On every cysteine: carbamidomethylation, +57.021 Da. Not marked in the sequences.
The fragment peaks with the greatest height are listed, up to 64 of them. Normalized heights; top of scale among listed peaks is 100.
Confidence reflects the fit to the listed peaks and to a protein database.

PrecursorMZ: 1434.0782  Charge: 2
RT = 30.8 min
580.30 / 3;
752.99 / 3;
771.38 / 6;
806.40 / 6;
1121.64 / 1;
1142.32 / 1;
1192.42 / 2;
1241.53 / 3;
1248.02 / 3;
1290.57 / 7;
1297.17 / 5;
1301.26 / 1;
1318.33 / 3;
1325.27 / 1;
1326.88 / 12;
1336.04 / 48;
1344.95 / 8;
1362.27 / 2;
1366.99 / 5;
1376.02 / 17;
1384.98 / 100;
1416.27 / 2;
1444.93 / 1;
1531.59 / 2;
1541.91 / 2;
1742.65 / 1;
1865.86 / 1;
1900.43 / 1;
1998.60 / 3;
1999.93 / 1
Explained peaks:
y6 580.30
b7 771.38
y8 806.40
y24-H3PO4^2+ 1241.53
y24^2+ 1290.57
y12 1318.33
precursor-H3PO4^2+ 1384.98
b15-H2O 1531.59
y16 1742.65
y20-H3PO4 1998.60
Assignment: SAEPTREPGAEAES(+79.97)GSES(+79.97)EPEPGPGPR
Assignment confidence: toss-up, 40%
Alternative assignments: SAEPTREPGAEAES(+79.97)GS(+79.97)ESEPEPGPGPR, long shot, 30%; SAEPTREPGAEAESGS(+79.97)ES(+79.97)EPEPGPGPR, long shot, 15%
Localization is not certain.
Protein match: Protein unc-119 homolog A (Unc119, Q9Z2R6) | Protein positions: 24-50 | Protein's organism: Mus musculus | Measured neutral mass: 2866.142 Da

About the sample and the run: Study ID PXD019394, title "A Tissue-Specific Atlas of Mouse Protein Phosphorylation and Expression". The material is from Mus musculus. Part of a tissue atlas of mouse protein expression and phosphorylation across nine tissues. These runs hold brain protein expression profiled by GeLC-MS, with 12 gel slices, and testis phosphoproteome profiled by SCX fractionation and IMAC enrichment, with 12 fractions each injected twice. Sample details: run type: fraction series; material: testis; extract: phosphopeptides, SCX-IMAC enrichment; fraction: 8. The proteins were cleaved with trypsin. MS/MS on LTQ Orbitrap, fragmentation by CID. Fragment masses are of low resolution, good to about 0.5 m/z.